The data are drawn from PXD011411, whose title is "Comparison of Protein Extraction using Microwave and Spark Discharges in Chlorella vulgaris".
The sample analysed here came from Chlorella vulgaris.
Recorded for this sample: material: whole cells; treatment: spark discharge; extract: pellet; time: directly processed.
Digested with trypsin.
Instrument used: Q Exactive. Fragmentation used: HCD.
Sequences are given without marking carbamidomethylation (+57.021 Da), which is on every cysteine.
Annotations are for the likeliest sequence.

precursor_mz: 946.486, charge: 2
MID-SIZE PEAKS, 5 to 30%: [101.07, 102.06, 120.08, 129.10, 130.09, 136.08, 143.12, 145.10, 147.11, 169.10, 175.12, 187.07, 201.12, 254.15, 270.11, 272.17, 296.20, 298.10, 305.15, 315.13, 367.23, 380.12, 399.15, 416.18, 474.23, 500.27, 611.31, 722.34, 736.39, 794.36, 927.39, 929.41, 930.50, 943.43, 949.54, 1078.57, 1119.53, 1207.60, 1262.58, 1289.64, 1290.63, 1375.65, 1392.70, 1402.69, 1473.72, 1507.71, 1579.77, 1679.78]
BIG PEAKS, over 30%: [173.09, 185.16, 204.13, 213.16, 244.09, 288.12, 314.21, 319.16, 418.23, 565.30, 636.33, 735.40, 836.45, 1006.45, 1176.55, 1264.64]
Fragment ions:
| m/z | ion |
|---|---|
| 147.11 | y(1)+ |
| 204.13 | y(2)+ |
| 319.16 | y(3)+ |
| 418.23 | y(4)+ |
| 565.30 | y(5)+ |
| 636.33 | y(6)+ |
| 735.40 | y(7)+ |
| 836.45 | y(8)+ |
| 949.54 | y(9)+ |
| 1078.57 | y(10)+ |
| 1264.64 | y(12)+ |
| 1392.70 | y(13)+ |
| 213.16 | b(2)+ |
| 314.21 | b(3)+ |
| 500.27 | b(5)+ |
| 943.43 | b(9)+ |
| 129.10 | y(1)-H2O+ |
| 130.09 | y(1)-NH3+ |
| 296.20 | b(3)-H2O+ |
| 367.23 | b(4)-H2O+ |
| 611.31 | b(6)-NH3+ |
| 185.16 | a(2)+ |
| 145.10 | internal-TA-CO |
| 173.09 | internal-TA |
| 187.07 | internal-AD |
| 201.12 | internal-VT |
| 244.09 | internal-DQ |
| 270.11 | internal-TAD-H2O |
| 288.12 | internal-TAD |
| 315.13 | internal-ADQ |
| 416.18 | internal-TADQ |
| 101.07 | immonium Q |
| 102.06 | immonium E |
| 120.08 | immonium F |
Proposed sequence: LVTADQGEELTVAFVDGK
Conf.: 0.99
Formula: C83H134N20O30
Theoretical neutral mass: 1890.9575 Da
Intensity explained: 72%
Source protein: FAS1 domain-containing protein (D9Q98_005864, A0A9D4TXN0)
Location: 152-169
Observed mass: 1890.957 Da